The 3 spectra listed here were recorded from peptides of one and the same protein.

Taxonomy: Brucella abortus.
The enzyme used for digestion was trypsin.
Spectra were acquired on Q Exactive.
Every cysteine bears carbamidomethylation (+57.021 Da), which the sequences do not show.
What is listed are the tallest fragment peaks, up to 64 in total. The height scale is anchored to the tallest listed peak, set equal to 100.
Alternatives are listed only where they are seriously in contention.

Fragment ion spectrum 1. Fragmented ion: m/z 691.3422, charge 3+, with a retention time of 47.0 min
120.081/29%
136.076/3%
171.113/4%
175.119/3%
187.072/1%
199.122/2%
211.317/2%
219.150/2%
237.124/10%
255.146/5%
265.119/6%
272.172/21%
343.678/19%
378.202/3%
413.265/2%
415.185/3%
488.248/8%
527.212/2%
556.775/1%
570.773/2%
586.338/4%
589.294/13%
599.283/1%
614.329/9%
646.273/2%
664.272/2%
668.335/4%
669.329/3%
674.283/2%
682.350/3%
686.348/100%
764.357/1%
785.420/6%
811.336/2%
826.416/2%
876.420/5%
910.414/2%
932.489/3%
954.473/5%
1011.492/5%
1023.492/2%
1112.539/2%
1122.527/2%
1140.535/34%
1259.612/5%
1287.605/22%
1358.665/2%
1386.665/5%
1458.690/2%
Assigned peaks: 175.119 y1+ +R, 272.172 y2+ +P, 488.248 y4+ +SE, 589.294 y5+ +T, 686.348 y6+ +P, 343.678 y6++, 785.420 y7+ +V, 932.489 y8+ +F, 1458.690 y14+, 265.119 b2+ +TY, 378.202 b3+ +L, 614.329 b5+ +VH, 826.416 b7+ +PD, 954.473 b9+ +GA, 1011.492 b10+ +G, 1140.535 b11+ +E, 570.773 b11++, 1287.605 b12+ +F, 1386.665 b13+ +V, 255.146 y2-NH3+, 668.335 y6-H2O+, 1122.527 b11-H2O+, 237.124 a2+, 586.338 a5+, 1112.539 a11+, 1259.612 a12+, 187.072 internal GE, 415.185 internal PTSE, 527.212 internal PDGAGE, 120.081 immonium F, 136.076 immonium Y
Candidate peptides:
  TYLVHPDGAGEFVPTSEPR, 0.99

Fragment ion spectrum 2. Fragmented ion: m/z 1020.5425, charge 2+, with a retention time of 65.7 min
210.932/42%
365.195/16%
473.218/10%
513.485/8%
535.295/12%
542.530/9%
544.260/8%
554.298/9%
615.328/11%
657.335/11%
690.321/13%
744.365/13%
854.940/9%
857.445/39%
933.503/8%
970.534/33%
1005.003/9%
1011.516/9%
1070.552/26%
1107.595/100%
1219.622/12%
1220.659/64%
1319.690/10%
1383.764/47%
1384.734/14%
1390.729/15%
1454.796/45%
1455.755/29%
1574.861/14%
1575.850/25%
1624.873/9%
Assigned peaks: 615.328 y7+, 744.365 y8+ +E, 857.445 y9+ +I, 970.534 y10+ +I, 1107.595 y11+ +H, 554.298 y11++, 1220.659 y12+ +I, 1383.764 y13+ +Y, 1454.796 y14+ +A, 1624.873 y16+ +GL, 473.218 b5+, 657.335 b7+ +LA, 933.503 b9+ +YI, 1070.552 b10+ +H, 1011.516 precursor-H2O++
Candidate peptides:
  LAACGLAYIHIIEGATGGPR, 0.99

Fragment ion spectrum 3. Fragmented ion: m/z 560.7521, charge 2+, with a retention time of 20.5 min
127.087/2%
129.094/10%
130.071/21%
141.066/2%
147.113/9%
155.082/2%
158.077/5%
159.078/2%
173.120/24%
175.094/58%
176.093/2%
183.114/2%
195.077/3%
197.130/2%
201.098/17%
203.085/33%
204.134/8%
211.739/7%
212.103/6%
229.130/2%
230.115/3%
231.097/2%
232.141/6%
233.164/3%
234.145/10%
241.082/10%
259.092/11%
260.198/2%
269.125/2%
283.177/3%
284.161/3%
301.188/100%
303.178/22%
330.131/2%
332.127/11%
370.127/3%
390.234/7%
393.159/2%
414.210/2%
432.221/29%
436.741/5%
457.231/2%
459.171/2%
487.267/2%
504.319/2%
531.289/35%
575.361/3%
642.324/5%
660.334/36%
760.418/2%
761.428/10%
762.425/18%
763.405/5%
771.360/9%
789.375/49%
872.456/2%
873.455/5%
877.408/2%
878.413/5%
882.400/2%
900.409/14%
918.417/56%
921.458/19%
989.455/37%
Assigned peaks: 232.141 y2+ +GR, 303.178 y3+ +A, 432.221 y4+ +E, 531.289 y5+ +V, 660.334 y6+ +E, 789.375 y7+ +E, 918.417 y8+ +E, 989.455 y9+ +A, 203.085 b2+ +MA, 332.127 b3+ +E, 414.210 y4-H2O+, 642.324 y6-H2O+, 771.360 y7-H2O+, 900.409 y8-H2O+, 231.097 internal EE-CO, 241.082 internal EE-H2O, 259.092 internal EE, 330.131 internal AEE, 459.171 internal AEEE
Candidate peptides:
  MAEEEVEAGR, 0.99

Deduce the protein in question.
Oxidoreductase, FMN-binding (BruAb2_0331, Q579C2).

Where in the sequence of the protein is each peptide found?
TYLVHPDGAGEFVPTSEPR (128-146), LAACGLAYIHIIEGATGGPR (257-276), MAEEEVEAGR (313-322).

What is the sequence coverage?
49 of 371 amino acid residues (13%).